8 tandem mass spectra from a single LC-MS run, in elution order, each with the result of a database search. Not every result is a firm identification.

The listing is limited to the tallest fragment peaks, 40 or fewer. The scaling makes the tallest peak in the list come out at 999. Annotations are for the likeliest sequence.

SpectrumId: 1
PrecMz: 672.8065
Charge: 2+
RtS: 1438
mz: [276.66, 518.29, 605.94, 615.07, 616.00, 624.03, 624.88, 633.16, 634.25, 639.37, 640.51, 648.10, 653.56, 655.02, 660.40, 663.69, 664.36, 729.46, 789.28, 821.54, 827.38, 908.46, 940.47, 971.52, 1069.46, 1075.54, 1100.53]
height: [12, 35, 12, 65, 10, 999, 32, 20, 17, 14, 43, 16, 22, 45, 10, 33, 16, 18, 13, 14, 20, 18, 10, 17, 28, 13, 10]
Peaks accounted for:
ion	m/z
y4	518.29
b7	827.38
b8	940.47
b9	1069.46
b7-H3PO4	729.46
b9-H3PO4	971.52
b10-H3PO4	1100.53
precursor-H3PO4(2+)	624.03
precursor-H2O(2+)	663.69
Top hit: RLS[Phospho]STSDIEEK (0.80) / RLSS[Phospho]TSDIEEK (0.15)

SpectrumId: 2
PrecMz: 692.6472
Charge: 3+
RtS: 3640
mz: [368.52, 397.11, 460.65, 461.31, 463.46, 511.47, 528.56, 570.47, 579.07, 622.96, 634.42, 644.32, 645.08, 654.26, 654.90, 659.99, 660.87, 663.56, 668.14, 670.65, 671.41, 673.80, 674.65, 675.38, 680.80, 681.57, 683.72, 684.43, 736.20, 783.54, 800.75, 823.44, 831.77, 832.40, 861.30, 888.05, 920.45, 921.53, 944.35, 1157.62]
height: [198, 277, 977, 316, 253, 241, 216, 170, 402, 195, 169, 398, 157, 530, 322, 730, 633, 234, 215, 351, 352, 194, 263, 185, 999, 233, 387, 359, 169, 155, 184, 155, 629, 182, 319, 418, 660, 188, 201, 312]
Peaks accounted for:
ion	m/z
y6	736.20
y7	823.44
y8	920.45
y8(2+)	460.65
y9(2+)	511.47
y13(2+)	675.38
b4	397.11
b11(2+)	528.56
b12(2+)	579.07
b14(2+)	670.65
precursor-H3PO4(3+)	659.99
y8 13C	921.53
Top hit: DPALDTNGSLATPSPS[Phospho]PEAR (0.90)
PTMs: phosphorylation on S16
Cleavages seen: 6 of 19

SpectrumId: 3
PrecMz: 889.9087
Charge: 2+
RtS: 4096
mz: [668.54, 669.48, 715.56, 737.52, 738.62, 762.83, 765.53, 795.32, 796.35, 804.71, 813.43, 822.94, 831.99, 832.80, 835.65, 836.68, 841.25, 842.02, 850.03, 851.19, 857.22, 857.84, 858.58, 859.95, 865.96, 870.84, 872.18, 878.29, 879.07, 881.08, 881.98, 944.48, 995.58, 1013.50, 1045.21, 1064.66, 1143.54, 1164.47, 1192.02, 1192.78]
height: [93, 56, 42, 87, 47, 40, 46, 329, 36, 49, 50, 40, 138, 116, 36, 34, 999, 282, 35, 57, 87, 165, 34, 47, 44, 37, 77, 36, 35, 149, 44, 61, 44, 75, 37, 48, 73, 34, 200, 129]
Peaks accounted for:
ion	m/z
y6	668.54
y9	1064.66
b8	944.48
y7-H3PO4	737.52
b9-H3PO4	1013.50
precursor-H3PO4(2+)	841.25
precursor-H2O(2+)	881.08
y7-H3PO4 13C	738.62
Top hit: YSFSDDTKS[Phospho]PLSVPR (0.85)
PTMs: phosphorylation on S9
Cleavages seen: 3 of 14

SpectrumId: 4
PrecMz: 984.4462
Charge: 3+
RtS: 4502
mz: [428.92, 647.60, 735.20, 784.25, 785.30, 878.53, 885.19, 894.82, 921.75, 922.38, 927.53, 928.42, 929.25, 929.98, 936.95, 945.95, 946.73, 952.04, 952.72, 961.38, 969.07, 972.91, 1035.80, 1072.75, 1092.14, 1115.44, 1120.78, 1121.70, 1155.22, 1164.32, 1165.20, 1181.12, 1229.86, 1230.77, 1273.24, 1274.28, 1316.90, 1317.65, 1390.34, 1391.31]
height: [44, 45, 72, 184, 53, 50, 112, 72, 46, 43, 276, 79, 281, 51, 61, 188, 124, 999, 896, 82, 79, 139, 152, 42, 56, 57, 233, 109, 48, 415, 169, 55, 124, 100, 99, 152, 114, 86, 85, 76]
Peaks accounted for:
ion	m/z
y7(2+)	428.92
y11(2+)	647.60
y14(2+)	784.25
y16(2+)	885.19
y19(2+)	1035.80
y20(2+)	1092.14
y21(2+)	1120.78
y22(2+)	1164.32
y23(2+)	1229.86
y24(2+)	1273.24
y25(2+)	1316.90
y26(2+)	1390.34
y14-H3PO4(2+)	735.20
y18-H3PO4(2+)	929.25
y18-H2O(2+)	969.07
y22-H3PO4(2+)	1115.44
y22-H2O(2+)	1155.22
b19-H2O(2+) or y26(3+)	927.53
precursor-H3PO4(3+)	952.04
Top hit: ATFSSMSGLDSVSDSGEGRGS[Phospho]PLREVSR (0.75) / ATFSSMSGLDSVSDSGEGRGSPLREVS[Phospho]R (0.10) / ATFSSMSGLDSVSDS[Phospho]GEGRGSPLREVSR (0.10)

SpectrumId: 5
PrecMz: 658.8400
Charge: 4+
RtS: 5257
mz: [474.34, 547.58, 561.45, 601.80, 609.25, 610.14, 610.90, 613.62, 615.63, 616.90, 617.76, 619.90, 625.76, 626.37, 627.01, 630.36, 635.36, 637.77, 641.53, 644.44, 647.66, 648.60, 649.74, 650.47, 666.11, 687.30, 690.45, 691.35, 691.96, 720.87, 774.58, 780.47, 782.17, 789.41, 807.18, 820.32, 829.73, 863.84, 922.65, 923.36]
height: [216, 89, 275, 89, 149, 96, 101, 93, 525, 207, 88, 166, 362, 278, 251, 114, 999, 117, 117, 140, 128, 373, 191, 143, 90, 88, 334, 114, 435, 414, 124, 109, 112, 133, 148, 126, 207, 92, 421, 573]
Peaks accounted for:
ion	m/z
y4	474.34
y5	561.45
y6	690.45
y7	789.41
b5	626.37
b11(2+)	666.11
b14(2+)	829.73
b16(2+)	922.65
b16(3+)	615.63
b17(3+)	648.60
b11-H3PO4(2+)	616.90
b14-H3PO4(2+)	780.47
b17-H3PO4(2+)	923.36
y6 13C	691.35
Top hit: LKDRLPS[Phospho]IVVEPTEGEVESGELR (0.45) / LKDRLPSIVVEPT[Phospho]EGEVESGELR (0.40)

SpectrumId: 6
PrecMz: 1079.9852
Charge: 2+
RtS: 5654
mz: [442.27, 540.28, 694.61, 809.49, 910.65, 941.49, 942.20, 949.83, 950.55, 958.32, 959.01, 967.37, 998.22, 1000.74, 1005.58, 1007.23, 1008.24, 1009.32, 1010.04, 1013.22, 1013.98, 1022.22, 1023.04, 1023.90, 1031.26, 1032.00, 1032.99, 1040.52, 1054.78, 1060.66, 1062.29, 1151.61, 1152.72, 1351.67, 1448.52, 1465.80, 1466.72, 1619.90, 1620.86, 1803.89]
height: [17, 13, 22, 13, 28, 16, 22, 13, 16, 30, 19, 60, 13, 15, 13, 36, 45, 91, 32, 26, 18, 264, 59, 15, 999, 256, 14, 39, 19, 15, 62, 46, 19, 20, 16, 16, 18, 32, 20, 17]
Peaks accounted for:
ion	m/z
y6	694.61
y7	809.49
y11	1151.61
y15	1619.90
b8	1008.24
b18(2+)	1007.23
y17-H3PO4	1803.89
b4-H3PO4	442.27
b8-H3PO4	910.65
b9-NH3	1062.29
b18-H3PO4(2+)	958.32
precursor-H3PO4(2+)	1031.26
y11 13C	1152.72
y15 13C	1620.86
Top hit: RTS[Phospho]DSHEDAGTLDFSSLLK (0.65) / RT[Phospho]SDSHEDAGTLDFSSLLK (0.20) / RTSDS[Phospho]HEDAGTLDFSSLLK (0.05)

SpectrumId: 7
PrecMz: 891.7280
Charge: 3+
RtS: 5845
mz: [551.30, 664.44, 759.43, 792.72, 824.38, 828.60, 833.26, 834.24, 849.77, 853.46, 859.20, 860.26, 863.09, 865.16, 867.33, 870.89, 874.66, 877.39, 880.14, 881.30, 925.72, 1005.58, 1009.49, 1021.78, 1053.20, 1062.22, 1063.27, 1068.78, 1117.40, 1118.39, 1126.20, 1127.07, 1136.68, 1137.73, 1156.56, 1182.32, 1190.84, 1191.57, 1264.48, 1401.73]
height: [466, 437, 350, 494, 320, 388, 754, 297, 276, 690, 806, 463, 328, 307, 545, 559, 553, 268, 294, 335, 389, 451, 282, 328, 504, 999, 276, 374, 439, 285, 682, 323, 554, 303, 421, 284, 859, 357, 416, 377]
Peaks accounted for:
ion	m/z
y4	551.30
y5	664.44
y9	1136.68
y12(2+)	759.43
y13(2+)	833.26
b10	1009.49
b11	1156.56
b18(2+)	1005.58
b19(2+)	1062.22
b20(2+)	1126.20
b21(2+)	1190.84
b22(2+)	1264.48
b21-NH3(2+)	1182.32
precursor-H3PO4(3+)	859.20
y9 13C	1137.73
Top hit: RAGAEGSS[Phospho]NVFSM[Oxidation]FDQTQIQEFK (0.45) / RAGAEGS[Phospho]SNVFSM[Oxidation]FDQTQIQEFK (0.40)

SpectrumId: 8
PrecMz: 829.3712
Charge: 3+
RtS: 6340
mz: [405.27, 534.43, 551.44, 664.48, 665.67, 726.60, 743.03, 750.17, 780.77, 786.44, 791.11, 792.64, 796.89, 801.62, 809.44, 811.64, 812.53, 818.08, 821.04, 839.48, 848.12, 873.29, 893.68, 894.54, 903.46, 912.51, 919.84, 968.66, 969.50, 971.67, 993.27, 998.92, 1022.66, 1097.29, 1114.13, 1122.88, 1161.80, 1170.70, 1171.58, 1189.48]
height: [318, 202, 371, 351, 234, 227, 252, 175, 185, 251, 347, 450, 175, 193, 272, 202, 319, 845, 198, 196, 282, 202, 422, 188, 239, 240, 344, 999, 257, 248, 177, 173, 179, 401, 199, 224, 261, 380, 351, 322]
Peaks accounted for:
ion	m/z
y4	551.44
y5	664.48
y6	792.64
y7	893.68
y19(2+)	1122.88
b9	971.67
b11	1189.48
b15(2+)	848.12
b17(2+)	968.66
b19(2+)	1097.29
b20(2+)	1170.70
y4-NH3	534.43
b8-H3PO4	726.60
b17-H3PO4(2+)	919.84
b20-H2O(2+)	1161.80
precursor-H3PO4(3+)	796.89
y7 13C	894.54
Top hit: IEGGSS[Phospho]NVFSMFEQTQIQEFK (0.45) / IEGGS[Phospho]SNVFSMFEQTQIQEFK (0.40)

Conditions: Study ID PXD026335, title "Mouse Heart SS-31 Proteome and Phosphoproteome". The sample material stems from Mus musculus. The study asks how aging changes the heart proteome and phosphoproteome in mice, and whether the mitochondria-targeted peptide elamipretide (SS-31) reverses these changes. Hearts from young mice, old mice, and old mice treated with elamipretide for 8 weeks were analysed by label-free shotgun proteomics. Conditions of this sample: material: heart; extract: phosphopeptide enrichment (Fe-IMAC); method: LTQ Orbitrap Velos, CID ion trap MS/MS. Digestion enzyme: trypsin. Fragmentation = CID. Fragment tolerance: 0.5 m/z.